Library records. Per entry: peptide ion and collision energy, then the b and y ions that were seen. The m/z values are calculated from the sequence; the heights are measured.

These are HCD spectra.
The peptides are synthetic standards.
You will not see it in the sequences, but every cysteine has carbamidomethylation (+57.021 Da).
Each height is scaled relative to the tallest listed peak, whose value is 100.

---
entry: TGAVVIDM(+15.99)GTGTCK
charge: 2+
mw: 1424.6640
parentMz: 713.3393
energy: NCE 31
m_z: [147.113,159.076,230.114,307.143,329.182,408.191,428.250,465.213,499.718,541.334,549.252,566.260,598.786,623.282,770.317,885.344,998.428,1097.497,1196.565]
height: [4,31,100,10,61,4,24,12,2,3,4,7,2,18,20,49,75,56,10]
label: ["y1","b2","b3","y2","b4","y3","b5","y4","y9^2","b6","y10^2","y5","y11^2","y6","y7","y8","y9","y10","y11"]

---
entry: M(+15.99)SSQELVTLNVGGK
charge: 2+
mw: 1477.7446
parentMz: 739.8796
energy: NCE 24
m_z: [147.113,204.134,235.075,261.156,322.107,360.224,450.165,474.267,579.208,587.351,622.846,688.399,692.292,787.467,791.360,892.408,900.551,1005.492,1029.594,1119.535,1157.652,1218.604,1244.684,1331.717]
height: [7,8,54,35,10,13,16,33,27,19,3,100,21,80,25,6,64,5,50,4,30,8,35,10]
label: ["y1","y2","b2","y3","b3","y4","b4","y5","b5","y6","y12^2","y7","b6","y8","b7","b8","y9","b9","y10","b10","y11","b11","y12","y13"]

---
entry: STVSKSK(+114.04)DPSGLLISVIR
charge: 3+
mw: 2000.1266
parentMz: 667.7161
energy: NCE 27
m_z: [175.119,189.087,288.155,288.203,350.739,375.187,387.271,474.243,474.303,503.282,522.770,527.835,566.286,585.348,587.388,590.314,594.796,651.338,700.472,707.880,749.933,764.422,807.938,813.556,813.981,832.452,857.497,870.577,907.031,947.479,957.609,1054.662,1131.564,1169.689,1188.585,1301.670]
height: [6,30,5,5,2,8,6,9,57,6,4,77,17,6,100,5,8,33,86,32,9,13,5,11,14,8,64,49,48,54,22,38,3,6,3,6]
label: ["y1","b2","b3","y2","y6^2","b4","y3","b8^2","y4","b5","b9^2","y10^2","b10^2","y11^2","y5","b6","b11^2","b12^2","y6","b13^2","y13^2","b14^2","b15^2","y7","y14^2","b7","y15^2","y8","y16^2","b8","y9","y10","b10","y11","b11","b12"]

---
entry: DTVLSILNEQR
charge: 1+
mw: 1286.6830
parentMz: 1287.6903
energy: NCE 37
m_z: [175.119,217.082,303.178,316.150,429.234,432.220,516.266,546.263,659.347,859.463,1071.616,1172.663]
height: [86,27,71,72,33,17,44,17,20,19,15,100]
label: ["y1","b2","y2","b3","b4","y3","b5","y4","y5","y7","y9","y10"]

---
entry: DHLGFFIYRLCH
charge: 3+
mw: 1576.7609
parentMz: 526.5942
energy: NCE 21
m_z: [156.077,253.093,316.107,359.171,366.177,374.682,423.199,429.191,431.224,497.245,504.758,570.267,575.296,578.292,585.293,606.803,631.838,663.345,711.853,717.336,748.356,830.420,861.440]
height: [30,89,4,1,38,2,3,2,3,2,7,4,2,6,3,80,2,100,24,7,8,2,2]
label: ["y1","b2","y2","b6^2","b3","y5^2","b4","y3","y6^2","b8^2","y7^2","b5","b9^2","y8^2","y4","y9^2","b10^2","y10^2","b11^2","b6","y5","b7","y6"]

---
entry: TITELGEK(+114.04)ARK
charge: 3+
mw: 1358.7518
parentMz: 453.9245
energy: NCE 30
m_z: [147.113,215.139,303.214,308.698,373.219,374.251,401.730,458.272,522.793,573.317,616.389,629.859,745.432,802.453,915.537,1044.580]
height: [2,14,2,1,2,4,10,36,11,100,6,6,4,25,16,1]
label: ["y1","b2","y2","y4^2","y5^2","y3","y6^2","y7^2","y8^2","y9^2","y4","y10^2","y5","y6","y7","y8"]

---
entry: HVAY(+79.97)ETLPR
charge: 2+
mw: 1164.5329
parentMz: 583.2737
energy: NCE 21
m_z: [175.119,237.135,272.172,308.172,385.256,486.303,514.744,551.201,680.244,781.292,858.376,894.376,929.413,1028.481]
height: [2,63,22,2,3,2,5,2,2,2,7,15,100,15]
label: ["y1","b2","y2","b3","y3","y4","y8^2","b4","b5","b6","y6","b7","y7","y8"]

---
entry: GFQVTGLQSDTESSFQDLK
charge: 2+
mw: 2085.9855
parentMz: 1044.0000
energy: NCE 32
m_z: [147.113,205.097,260.197,333.156,375.224,432.224,503.282,533.272,590.293,650.351,703.377,737.383,824.415,953.457,1054.505,1169.532,1256.564,1384.623,1497.707,1554.728,1655.776,1754.844]
height: [14,43,18,100,14,16,17,13,6,18,12,22,44,12,33,19,59,30,13,47,39,6]
label: ["y1","b2","y2","b3","y3","b4","y4","b5","b6","y5","b7","y6","y7","y8","y9","y10","y11","y12","y13","y14","y15","y16"]

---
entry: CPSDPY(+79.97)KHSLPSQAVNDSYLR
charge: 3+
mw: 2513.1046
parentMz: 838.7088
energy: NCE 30
m_z: [175.119,258.091,288.203,345.123,384.188,451.266,460.150,533.197,533.270,538.298,576.713,633.255,653.325,725.297,767.368,789.326,793.900,824.845,866.437,874.379,928.327,937.474,988.914,1027.988,1065.532,1085.502,1129.018,1152.564,1249.617,1265.502,1362.701,1449.733,1586.792]
height: [11,18,4,26,11,3,53,4,3,41,19,57,12,4,41,11,6,11,37,6,3,38,2,42,16,7,11,17,100,15,8,10,3]
label: ["y1","b2","y2","b3","y6^2","y3","b4","b8^2","y9^2","y4","b9^2","b10^2","y5","b12^2","y6","b13^2","y14^2","b14^2","y7","b15^2","b7","y8","b17^2","y17^2","y9","y18^2","y19^2","y10","y11","b10","y12","y13","y14"]

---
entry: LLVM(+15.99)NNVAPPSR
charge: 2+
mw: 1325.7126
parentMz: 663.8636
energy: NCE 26
m_z: [175.119,227.175,326.244,359.204,456.257,473.279,501.245,527.294,550.779,626.362,740.405,800.433,854.448,871.471,1001.483,1100.552]
height: [14,22,8,8,100,4,8,41,12,12,9,6,30,7,14,10]
label: ["y1","b2","b3","y3","y4","b4","y9^2","y5","y10^2","y6","y7","b7","y8","b8","y9","y10"]

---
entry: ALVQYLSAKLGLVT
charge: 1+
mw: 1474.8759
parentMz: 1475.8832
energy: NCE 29
m_z: [185.128,284.197,412.255,575.319,630.419,688.403,701.456,775.435,788.488,846.472,901.572,974.567,1064.635,1087.651,1144.672,1192.694,1257.757,1291.762,1356.825]
height: [2,3,11,30,30,32,13,15,17,33,9,19,6,100,36,3,55,3,64]
label: ["b2","b3","b4","b5","y6","b6","y7","b7","y8","b8","y9","b9","y10","b10","b11","y11","b12","y12","b13"]

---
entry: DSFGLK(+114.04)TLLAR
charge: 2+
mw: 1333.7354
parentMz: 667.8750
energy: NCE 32
m_z: [175.119,203.066,246.156,350.135,359.240,407.156,408.259,464.801,472.324,493.311,520.240,566.846,573.372,610.362,762.378,815.510,863.426,928.594,976.510,985.615,1089.594,1132.684]
height: [19,13,33,7,31,39,17,24,28,30,8,60,100,8,6,84,2,25,2,83,2,9]
label: ["y1","b2","y2","b3","y3","b4","y6^2","y7^2","y4","y8^2","b5","y9^2","y5","y10^2","b6","y6","b7","y7","b8","y8","b9","y9"]

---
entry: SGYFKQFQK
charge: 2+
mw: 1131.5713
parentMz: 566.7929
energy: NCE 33
m_z: [145.061,147.113,275.171,308.124,339.700,413.235,422.240,455.193,494.766,523.277,550.298,583.287,678.393,711.346,825.462,858.414,986.473,988.525,1045.547]
height: [24,54,18,75,4,21,46,12,29,32,48,6,77,41,100,28,7,11,5]
label: ["b2","y1","y2","b3","y5^2","y6^2","y3","b4","y7^2","y8^2","y4","b5","y5","b6","y6","b7","b8","y7","y8"]

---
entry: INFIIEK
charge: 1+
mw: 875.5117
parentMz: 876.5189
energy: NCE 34
m_z: [147.113,228.134,276.155,375.203,389.239,488.287,502.324,601.371,649.392,730.413,763.435]
height: [6,52,10,100,21,27,9,3,7,1,4]
label: ["y1","b2","y2","b3","y3","b4","y4","b5","y5","b6","y6"]